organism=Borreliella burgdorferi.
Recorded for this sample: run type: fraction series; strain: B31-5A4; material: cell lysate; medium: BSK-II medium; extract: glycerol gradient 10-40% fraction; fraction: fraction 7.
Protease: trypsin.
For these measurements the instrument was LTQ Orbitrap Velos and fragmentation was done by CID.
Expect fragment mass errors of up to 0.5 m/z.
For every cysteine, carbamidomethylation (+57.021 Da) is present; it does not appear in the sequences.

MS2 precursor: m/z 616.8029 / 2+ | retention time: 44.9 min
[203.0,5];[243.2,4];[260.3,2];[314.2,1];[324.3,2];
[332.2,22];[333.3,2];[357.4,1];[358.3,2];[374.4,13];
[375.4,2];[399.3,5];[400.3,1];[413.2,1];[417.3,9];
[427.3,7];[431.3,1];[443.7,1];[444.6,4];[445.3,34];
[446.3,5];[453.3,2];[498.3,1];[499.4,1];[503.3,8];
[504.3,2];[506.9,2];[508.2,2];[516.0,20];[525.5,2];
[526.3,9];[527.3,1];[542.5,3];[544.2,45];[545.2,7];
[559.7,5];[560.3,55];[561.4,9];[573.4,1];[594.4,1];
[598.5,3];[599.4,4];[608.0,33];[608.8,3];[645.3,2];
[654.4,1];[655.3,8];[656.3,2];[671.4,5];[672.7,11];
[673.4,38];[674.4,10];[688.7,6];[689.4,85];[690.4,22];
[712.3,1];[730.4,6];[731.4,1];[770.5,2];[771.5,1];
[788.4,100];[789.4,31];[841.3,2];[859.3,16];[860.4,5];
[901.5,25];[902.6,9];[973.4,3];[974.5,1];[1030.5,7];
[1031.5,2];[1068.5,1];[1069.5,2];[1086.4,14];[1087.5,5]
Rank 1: SDEIVEGENLK (confident, 99%)
Theoretical neutral mass: 1231.5932 Da | Precursor error: -1.6 ppm | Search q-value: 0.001 | Neutral mass: 1231.591 Da
Peak labels: 203.0 -> b2, 243.2 -> y2-NH3, 332.2 -> b3, 374.4 -> y3, 375.4 -> y3 13C, 417.3 -> a4, 427.3 -> b4-H2O, 445.3 -> b4, 446.3 -> b4 13C, 503.3 -> y4, 504.3 -> y4 13C, 516.0 -> y9++, 526.3 -> b5-H2O, 527.3 -> b5-H2O 13C, 544.2 -> b5, 545.2 -> b5 13C, 560.3 -> y5, 561.4 -> y5 13C, 608.0 -> precursor-H2O++, 645.3 -> a6, 655.3 -> b6-H2O, 656.3 -> b6-H2O 13C, 671.4 -> y6-H2O, 673.4 -> b6, 674.4 -> b6 13C, 689.4 -> y6, 690.4 -> y6 13C, 730.4 -> b7, 731.4 -> b7 13C, 788.4 -> y7, 789.4 -> y7 13C, 841.3 -> b8-H2O, 859.3 -> b8, 860.4 -> b8 13C, 901.5 -> y8, 902.6 -> y8 13C, 973.4 -> b9, 974.5 -> b9 13C, 1030.5 -> y9, 1031.5 -> y9 13C, 1086.4 -> b10, 1087.5 -> b10 13C